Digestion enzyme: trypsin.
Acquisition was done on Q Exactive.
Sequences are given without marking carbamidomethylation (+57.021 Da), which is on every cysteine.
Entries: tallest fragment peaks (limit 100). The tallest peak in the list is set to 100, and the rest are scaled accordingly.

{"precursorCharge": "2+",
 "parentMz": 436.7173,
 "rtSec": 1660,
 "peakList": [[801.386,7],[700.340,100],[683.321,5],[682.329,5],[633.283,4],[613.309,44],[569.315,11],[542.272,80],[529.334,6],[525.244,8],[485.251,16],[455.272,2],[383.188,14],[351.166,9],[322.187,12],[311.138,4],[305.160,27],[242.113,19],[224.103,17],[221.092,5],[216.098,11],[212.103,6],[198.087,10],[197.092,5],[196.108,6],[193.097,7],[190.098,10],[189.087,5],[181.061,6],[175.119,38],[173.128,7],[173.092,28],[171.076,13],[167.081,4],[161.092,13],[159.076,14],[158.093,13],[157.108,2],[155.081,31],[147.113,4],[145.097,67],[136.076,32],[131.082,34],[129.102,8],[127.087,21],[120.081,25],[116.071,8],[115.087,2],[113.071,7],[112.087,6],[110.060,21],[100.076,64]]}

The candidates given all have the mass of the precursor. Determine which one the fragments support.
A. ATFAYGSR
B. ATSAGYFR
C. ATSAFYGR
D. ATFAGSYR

ATSAGYFR (B).

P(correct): 99%
Annotation:
112.087: immonium R-NH3
120.081: immonium F
131.082: internal SA-CO
136.076: immonium Y
145.097: a2
155.081: b2-H2O
157.108: y1-H2O
158.093: y1-NH3
159.076: internal SA
161.092: internal TS-CO
171.076: internal TS-H2O
173.092: b2
175.119: y1
189.087: internal TS
193.097: internal GY-CO
198.087: internal SAG-H2O
216.098: internal SAG
221.092: internal GY
242.113: b3-H2O
305.160: y2-NH3
311.138: internal YF
322.187: y2
485.251: y3
525.244: y4-NH3
542.272: y4
613.309: y5
682.329: y6-H2O
683.321: y6-NH3
700.340: y6
801.386: y7